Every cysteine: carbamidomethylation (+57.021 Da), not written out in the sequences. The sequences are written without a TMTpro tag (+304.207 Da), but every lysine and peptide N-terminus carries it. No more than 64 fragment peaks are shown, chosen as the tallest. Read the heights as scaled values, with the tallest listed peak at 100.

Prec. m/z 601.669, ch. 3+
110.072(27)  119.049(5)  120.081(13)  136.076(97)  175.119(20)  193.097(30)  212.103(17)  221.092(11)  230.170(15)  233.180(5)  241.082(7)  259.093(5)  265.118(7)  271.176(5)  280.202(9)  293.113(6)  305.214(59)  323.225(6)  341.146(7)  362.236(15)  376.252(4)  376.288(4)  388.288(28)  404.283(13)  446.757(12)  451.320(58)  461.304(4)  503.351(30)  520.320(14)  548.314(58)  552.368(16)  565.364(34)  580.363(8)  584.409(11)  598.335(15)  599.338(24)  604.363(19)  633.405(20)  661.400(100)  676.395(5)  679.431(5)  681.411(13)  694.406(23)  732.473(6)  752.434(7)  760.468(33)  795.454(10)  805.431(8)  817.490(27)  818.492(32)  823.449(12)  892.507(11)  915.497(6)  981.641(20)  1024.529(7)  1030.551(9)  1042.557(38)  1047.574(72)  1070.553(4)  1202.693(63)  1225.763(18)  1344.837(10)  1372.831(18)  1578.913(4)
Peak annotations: y1 451.320 | y2 565.364 | y3 694.406 | y4 823.449 | b1 362.236 | b2 548.314 | b3 661.400 | b4 760.468 | b5 817.490 | y3-H2O 676.395 | y4-H2O 805.431 | a2 520.320 | a3 633.405 | a4 732.473 | Y immonium 136.076 | intact tag 305.214
Ranked matches:
- GWLVGYEENK - near certain, 99%
Mods: only the fixed ones
Elemental formula: C71[13C]14H129N15[15N]4O23
Intensity explained: 44%
Protein: Dysferlin (DYSF, A0A9F2N8G5)
Residues: 1869-1878
Taxon: Python bivittatus
Precursor neutral mass: 1801.985 Da
Residues the ladder does not order: none

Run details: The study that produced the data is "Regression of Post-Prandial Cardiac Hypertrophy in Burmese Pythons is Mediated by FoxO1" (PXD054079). Sample species: Python bivittatus. Ventricle lysed in SDS buffer, reduced/alkylated, SP3 digestion with Lys-C/trypsin, TMTpro 16-plex labelling, high-pH reversed-phase fractionation into 12 fractions, nano C18 LC on Q Exactive HF-X, HCD MS2 data-dependent top-15. Experimental condition: material: heart ventricle tissue; mixed: pooled feeding timepoints (TMT multiplex). Enzymatic digestion was performed using trypsin. Tandem mass spectra were obtained on Q Exactive HF-X. Where isotope peaks gave a fragment's charge, it was converted to its singly charged m/z.